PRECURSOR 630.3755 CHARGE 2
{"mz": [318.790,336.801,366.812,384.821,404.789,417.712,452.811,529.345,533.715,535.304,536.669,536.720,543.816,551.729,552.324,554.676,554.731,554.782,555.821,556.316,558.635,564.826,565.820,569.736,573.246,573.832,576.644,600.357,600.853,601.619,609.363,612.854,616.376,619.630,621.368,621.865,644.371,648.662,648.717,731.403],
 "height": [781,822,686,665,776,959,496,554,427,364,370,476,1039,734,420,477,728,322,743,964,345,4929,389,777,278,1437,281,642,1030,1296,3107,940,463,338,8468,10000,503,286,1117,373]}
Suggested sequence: RRFRDQIRL, high
Modified residues: none; Calculated monoisotopic mass: 1258.7371 Da; Precursor error: -0.5 ppm; Explained intensity: 57%; Organism: Homo sapiens; Precursor neutral mass: 1258.736 Da
Peak annotations: 529.345 (y4); 644.371 (y5); 552.324 (y8^2); 616.376 (b4); 731.403 (b5); 564.826 (b8^2); 543.816 (y8-NH3^2); 555.821 (b8-H2O^2); 556.316 (b8-NH3^2); 621.368 (precursor-H2O^2); 621.865 (precursor-NH3^2)

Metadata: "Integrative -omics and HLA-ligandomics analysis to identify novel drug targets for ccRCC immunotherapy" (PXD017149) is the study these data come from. Source species: Homo sapiens. Recorded for this sample: material: tumor tissue; clinical group: clear cell renal cell carcinoma; extract: HLA class I peptides (W6/32 immunoprecipitation). Protease digestion: not performed. Mass spectrometer LTQ Orbitrap, fragmentation HCD.